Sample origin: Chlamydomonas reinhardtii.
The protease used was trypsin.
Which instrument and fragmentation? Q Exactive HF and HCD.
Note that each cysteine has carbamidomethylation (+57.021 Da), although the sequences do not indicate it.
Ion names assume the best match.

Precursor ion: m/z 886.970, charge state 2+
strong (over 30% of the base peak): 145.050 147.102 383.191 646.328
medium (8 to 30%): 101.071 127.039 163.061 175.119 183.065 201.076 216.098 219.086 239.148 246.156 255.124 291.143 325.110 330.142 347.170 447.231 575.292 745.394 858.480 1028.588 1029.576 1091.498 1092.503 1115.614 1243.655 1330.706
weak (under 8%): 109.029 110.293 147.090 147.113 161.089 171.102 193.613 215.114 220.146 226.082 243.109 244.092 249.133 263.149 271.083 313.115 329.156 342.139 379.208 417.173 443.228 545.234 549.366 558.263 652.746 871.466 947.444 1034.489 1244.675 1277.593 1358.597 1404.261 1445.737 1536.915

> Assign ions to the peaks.
101.071	imm(Q)
175.119	y1
216.098	internal GSA
243.109	internal QGG
246.156	y2
330.142	internal SQN
417.173	internal SQNS
443.228	b4
447.231	y5
558.263	y6-NH3
575.292	y6
646.328	y7
745.394	y8
858.480	y9
1028.588	y11
1115.614	y12
1330.706	y14

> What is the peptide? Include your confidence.
LSQNSQSGLLVAQGGSAR (confident)